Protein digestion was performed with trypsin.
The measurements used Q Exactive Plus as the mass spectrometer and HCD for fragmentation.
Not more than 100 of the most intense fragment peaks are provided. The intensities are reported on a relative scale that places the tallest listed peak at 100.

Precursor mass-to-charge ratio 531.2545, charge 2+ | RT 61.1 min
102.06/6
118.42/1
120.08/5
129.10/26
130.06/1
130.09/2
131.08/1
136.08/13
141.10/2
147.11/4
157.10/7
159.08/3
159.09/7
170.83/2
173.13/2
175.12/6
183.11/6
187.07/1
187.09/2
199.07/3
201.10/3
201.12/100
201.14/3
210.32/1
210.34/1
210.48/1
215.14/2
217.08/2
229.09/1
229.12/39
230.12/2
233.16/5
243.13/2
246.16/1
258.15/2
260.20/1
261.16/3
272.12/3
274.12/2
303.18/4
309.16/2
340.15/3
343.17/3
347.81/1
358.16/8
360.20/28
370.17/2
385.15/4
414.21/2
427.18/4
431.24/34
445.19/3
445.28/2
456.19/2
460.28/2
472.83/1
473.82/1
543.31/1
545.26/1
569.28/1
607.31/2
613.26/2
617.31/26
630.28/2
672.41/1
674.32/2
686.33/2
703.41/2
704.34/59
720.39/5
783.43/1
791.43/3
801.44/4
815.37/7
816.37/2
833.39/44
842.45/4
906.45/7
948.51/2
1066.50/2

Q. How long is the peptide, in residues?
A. A total of 10 residues.

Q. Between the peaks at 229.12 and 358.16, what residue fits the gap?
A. Spacing 129.04 -> glutamate (E), residue mass 129.04.

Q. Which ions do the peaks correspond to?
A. 102.06 = Imm-E, 159.09 = Imm-W, 175.12 = y1, 199.07 = int(ES-H2O), 201.12 = a2, 215.14 = int(LE-CO), 217.08 = int(ES), 229.12 = b2, 243.13 = int(LE), 246.16 = y2, 274.12 = int(SW), 303.18 = y3, 309.16 = y6^2+, 340.15 = b3-H2O, 343.17 = y4-NH3, 358.16 = b3, 360.20 = y4, 414.21 = y5-NH3, 427.18 = b4-H2O, 431.24 = y5, 445.19 = b4, 613.26 = b5-H2O, 617.31 = y6, 686.33 = y7-H2O, 704.34 = y7, 815.37 = y8-H2O, 833.39 = y8

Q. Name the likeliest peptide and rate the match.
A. DLESWAGGAR
Est. probability: 99%